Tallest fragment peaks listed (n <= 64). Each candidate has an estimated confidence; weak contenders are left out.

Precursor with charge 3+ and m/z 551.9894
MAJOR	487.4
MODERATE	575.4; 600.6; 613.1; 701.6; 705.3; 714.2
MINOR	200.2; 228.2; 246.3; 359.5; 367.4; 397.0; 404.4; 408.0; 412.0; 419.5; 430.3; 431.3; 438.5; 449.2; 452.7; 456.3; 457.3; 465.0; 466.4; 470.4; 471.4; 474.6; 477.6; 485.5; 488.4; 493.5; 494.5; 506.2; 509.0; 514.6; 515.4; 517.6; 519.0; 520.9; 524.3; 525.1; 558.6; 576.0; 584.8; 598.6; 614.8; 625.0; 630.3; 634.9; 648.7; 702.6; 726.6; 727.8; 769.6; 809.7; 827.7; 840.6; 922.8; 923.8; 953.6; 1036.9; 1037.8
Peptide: NILDIAEAITLGALAR
Posterior probability: 0.99
Modifications: none | Molecular formula: C73H128N20O23 | Intensity explained: 66% | Bonds covered: 10 of 15 | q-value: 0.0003 | Precursor neutral mass: 1652.946 Da | Residues whose order the peaks leave open: N1-I2, L3-D4, I5-E7, A15-R16
What each peak is:
a2 200.2
y2 246.3
y3 359.5
y8(2+) 408.0
y4 430.3
y4 M+1 431.3
b4 456.3
b9(2+) 477.6
y5 487.4
y5 M+1 488.4
b10-18(2+) 519.0
b11-18(2+) 575.4
b11(2+) 584.8
y6 600.6
b12(2+) 613.1
b13(2+) or y13-18(2+) 648.7
y7 701.6
y7 M+1 702.6
b14(2+) or y14-18(2+) 705.3
y14(2+) 714.2
b7 769.6
b8 840.6
b9 953.6

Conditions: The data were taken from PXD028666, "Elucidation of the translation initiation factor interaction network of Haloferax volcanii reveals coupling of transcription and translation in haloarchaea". The sample was taken from Haloferax volcanii. Sample conditions: material: cytoplasmic extract, nickel affinity eluate; extract: His6-tag co-affinity isolation, tryptic digest. Protein cleavage by trypsin. The peptide ions were fragmented by CID; the mass spectrometer was LTQ Orbitrap Velos. Fragments were measured at unit resolution, so match them within 0.5 m/z.